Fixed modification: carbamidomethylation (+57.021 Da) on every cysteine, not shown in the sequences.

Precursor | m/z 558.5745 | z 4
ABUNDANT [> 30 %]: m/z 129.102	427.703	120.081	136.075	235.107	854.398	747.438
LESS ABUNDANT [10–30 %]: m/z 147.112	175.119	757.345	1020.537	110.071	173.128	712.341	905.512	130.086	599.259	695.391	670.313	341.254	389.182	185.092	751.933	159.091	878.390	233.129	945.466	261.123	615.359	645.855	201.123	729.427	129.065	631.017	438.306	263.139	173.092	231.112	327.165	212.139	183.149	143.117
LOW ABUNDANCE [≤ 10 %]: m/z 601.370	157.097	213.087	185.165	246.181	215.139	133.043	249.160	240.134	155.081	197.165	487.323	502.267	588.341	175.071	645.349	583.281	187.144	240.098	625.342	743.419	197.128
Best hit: KLVPYQIVDKDGKPYIQVK (confident)
PTMs: none | Formula: C105H171N25O28 | Monoisotopic mass: 2230.2725 Da | Precursor mass error: -1.6 ppm | Bond coverage: 11 of 18 | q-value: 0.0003 | Residues the ladder does not order: K1-V3, K10-K13, P14-Y15, I16-Q17
Assignments: y1-H2O+ = 129.102 | y1-NH3+ = 130.086 | Y immonium = 136.075 | y1+ = 147.112 | y2+ = 246.181 | b3+ = 341.254 | internal PYQ = 389.182 | b4+ = 438.306 | y4+ = 487.323 | internal PYQI = 502.267 | y10++ = 588.341 | b5+ = 601.370 | y16+++ = 631.017 | y11++ = 645.855 | y12++ = 695.391 | b6+ = 729.427 | y13-NH3++ = 743.419 | y6+ = 747.438 | y13++ = 751.933

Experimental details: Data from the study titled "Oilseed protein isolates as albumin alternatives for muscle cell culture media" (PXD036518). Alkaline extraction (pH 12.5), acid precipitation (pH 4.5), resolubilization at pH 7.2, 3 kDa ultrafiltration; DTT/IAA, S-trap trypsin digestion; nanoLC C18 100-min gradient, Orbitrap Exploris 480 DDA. Recorded for this sample: organism: Brassica napus; material: rapeseed protein isolate; extract: alkaline extraction, acid precipitation, soluble at pH 7.2, ultrafiltration 3 kDa. Proteins were digested with trypsin. The instrument in this experiment was Orbitrap Exploris 480; ions were fragmented by HCD.